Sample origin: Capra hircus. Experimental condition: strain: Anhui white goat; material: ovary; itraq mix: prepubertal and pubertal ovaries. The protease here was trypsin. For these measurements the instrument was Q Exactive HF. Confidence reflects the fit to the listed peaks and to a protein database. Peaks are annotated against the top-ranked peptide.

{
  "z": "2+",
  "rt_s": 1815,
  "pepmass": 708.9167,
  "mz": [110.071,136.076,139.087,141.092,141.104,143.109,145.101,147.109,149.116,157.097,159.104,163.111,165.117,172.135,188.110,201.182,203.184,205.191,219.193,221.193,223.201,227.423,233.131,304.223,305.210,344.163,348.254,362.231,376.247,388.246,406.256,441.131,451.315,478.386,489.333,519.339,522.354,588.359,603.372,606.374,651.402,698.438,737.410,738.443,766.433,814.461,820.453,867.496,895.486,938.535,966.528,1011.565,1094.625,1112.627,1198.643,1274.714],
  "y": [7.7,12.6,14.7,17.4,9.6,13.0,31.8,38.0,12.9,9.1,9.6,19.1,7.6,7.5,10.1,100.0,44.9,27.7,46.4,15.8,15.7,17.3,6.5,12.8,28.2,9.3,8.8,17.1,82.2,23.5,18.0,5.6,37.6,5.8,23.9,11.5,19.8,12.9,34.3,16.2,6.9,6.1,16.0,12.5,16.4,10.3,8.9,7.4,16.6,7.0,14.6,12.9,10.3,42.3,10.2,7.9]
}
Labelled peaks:
* 451.315 = y1 +K(+304.21)
* 522.354 = y2 +A
* 651.402 = y3 +E
* 814.461 = y4 +Y
* 376.247 = b1 +(+304.21)-A
* 489.333 = b2 +L
* 603.372 = b3 +N
* 766.433 = b4 +Y
* 895.486 = b5 +E
* 966.528 = b6 +A
* 348.254 = a1
* 738.443 = a4
* 136.076 = Imm-Y
* 305.210 = cleaved tag
First choice: (+304.21)-ALNYEAK(+304.21)
ID confidence: 99%
Chemical formula: C50[13C]14H105N15[15N]2O18; Backbone bonds with an ion: 6 of 6; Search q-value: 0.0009; Observed mass: 1415.819 Da; Residues whose order the peaks leave open: none